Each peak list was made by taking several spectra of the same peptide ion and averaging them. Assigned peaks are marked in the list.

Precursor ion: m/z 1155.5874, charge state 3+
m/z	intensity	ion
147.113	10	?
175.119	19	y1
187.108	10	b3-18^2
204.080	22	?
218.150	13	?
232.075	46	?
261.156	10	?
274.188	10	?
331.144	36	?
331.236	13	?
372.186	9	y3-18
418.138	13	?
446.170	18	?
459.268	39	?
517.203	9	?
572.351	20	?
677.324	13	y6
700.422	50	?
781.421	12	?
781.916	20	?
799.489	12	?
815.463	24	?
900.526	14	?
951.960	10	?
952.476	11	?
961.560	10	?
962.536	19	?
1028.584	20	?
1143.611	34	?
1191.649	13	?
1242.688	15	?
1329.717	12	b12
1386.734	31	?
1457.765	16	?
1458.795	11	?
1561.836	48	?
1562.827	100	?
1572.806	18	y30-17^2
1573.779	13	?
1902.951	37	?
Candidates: {"FRSSLGAVQNRLDSAVTNLNNTTTNLSEAQSR": 0.60, "something else": 0.40}

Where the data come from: Organism(s): Escherichia coli. The technique used to fragment the peptides was HCD.